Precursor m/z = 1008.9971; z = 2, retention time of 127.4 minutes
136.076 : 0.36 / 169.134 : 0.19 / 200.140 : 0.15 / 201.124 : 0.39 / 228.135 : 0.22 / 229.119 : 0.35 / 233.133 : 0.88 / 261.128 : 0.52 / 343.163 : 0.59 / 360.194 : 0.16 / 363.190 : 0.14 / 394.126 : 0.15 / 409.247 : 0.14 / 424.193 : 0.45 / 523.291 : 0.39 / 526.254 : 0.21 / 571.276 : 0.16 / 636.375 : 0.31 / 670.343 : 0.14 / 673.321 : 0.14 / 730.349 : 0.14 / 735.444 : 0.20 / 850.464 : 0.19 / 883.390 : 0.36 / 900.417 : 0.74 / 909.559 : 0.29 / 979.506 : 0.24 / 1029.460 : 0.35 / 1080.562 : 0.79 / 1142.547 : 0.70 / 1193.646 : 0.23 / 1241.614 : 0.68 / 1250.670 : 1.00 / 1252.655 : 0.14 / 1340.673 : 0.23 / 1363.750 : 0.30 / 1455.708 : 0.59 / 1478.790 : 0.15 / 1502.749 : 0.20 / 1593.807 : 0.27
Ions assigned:
409.247 → y3
523.291 → y4
636.375 → y5
735.444 → y6
850.464 → y7
979.506 → y8
1080.562 → y9
1193.646 → y10
1250.670 → y11
1363.750 → y12
1478.790 → y13
1593.807 → y14
261.128 → b2
424.193 → b3
360.194 → b3-CH4SO
233.133 → a2
200.140 → int(LN-CO)
201.124 → int(DL-CO)
228.135 → int(LN)
229.119 → int(DL)
394.126 → int(YDD)
136.076 → imm Y
Best match: M(+15.99)LYDDLGITEDVLNYVK (high)
Modifications: oxidation on M1; Bonds covered: 13 of 16; Order taken from the database: M1-L2, Y15-K17

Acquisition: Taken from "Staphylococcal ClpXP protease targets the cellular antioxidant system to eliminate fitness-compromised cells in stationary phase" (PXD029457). Organism of origin: Staphylococcus aureus. Digestion enzyme: trypsin. Spectra from Orbitrap Fusion Lumos.